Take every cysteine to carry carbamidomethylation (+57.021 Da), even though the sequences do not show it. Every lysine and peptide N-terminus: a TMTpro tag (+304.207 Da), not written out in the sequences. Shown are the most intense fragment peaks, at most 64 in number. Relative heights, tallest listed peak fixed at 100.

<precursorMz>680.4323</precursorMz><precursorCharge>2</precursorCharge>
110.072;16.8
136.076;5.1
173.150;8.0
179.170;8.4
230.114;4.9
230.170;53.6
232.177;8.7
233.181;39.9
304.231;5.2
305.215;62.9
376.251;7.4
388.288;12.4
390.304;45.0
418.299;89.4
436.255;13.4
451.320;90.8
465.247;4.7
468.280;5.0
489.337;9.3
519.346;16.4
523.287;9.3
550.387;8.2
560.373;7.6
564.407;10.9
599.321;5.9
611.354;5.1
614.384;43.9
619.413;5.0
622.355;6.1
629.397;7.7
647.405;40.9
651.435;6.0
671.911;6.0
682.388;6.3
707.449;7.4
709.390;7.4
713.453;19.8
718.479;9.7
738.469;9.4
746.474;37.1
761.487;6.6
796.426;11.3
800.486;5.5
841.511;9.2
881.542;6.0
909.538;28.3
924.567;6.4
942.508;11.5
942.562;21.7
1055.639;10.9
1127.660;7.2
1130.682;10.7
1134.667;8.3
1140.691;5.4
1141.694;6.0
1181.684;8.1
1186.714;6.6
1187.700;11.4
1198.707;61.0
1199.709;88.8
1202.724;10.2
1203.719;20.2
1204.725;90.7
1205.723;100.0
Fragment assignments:
m/z 451.320: y1
m/z 550.387: y2
m/z 713.453: y3
m/z 800.486: y4
m/z 942.562: y6
m/z 418.299: b1
m/z 489.337: b2
m/z 560.373: b3
m/z 647.405: b4
m/z 909.538: b6
m/z 629.397: b4-18
m/z 390.304: a1
m/z 619.413: a4
m/z 881.542: a6
m/z 671.911: prec-17^2
m/z 230.114: AAS internal
m/z 136.076: imm(Y)
m/z 305.215: intact tag
Peptide: IAASYVK - 0.99
Molecular formula: C51[13C]14H108N10[15N]4O16; Theoretical neutral mass: 1358.8419 Da; Intensity explained: 35%; Backbone bonds with an ion: 6 of 6; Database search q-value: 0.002; Protein: Gamma-glutamyl hydrolase (GGH, Q92820); Location: 56-62; Organism: Homo sapiens; Precursor neutral mass: 1358.850 Da; Peptide ends: one end was not made by the enzyme; Residues whose order the peaks leave open: none

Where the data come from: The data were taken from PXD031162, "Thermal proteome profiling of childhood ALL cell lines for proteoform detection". Biological source: Homo sapiens. Recorded for this sample: material: cells; health: childhood B cell precursor acute lymphoblastic leukemia; extract: soluble protein after heat treatment; fraction: 57. Proteins were digested with trypsin. Acquisition details: instrument Q Exactive HF, fragmentation HCD.